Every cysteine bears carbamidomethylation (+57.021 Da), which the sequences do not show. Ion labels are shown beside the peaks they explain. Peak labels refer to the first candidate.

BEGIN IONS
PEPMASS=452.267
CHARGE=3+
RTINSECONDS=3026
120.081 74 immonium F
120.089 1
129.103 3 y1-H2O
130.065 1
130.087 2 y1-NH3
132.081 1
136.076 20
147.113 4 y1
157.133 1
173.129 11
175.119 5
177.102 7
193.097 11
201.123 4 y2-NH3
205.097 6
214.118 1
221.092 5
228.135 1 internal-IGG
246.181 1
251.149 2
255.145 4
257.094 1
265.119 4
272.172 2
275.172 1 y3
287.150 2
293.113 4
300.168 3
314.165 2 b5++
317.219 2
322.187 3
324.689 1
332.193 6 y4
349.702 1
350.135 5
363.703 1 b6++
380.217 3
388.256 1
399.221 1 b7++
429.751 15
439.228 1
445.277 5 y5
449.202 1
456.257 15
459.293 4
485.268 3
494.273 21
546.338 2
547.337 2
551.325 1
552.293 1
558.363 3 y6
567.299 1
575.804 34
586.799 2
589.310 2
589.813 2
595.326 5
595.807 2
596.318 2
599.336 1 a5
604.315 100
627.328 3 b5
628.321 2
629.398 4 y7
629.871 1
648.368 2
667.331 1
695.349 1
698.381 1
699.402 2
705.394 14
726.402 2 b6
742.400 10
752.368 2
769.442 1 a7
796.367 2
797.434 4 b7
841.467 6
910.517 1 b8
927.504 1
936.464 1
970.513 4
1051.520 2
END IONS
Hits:
  PERPFVAIIGGAK [0.95]
Mods: none
Chemical formula: C63H103N17O16
Monoisotopic mass: 1353.7769 Da
Intensity explained: 25%
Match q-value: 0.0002
Observed mass: 1353.779 Da
Peptide ends: one end was not made by the enzyme
Stretches of unproven order: P1-F5, G11-A12

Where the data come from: The sample material stems from Moorella thermoacetica ATCC 39073. Recorded for this sample: strain: ATCC 39073. enzyme=trypsin. Acquisition details: instrument Orbitrap Fusion Lumos, fragmentation HCD.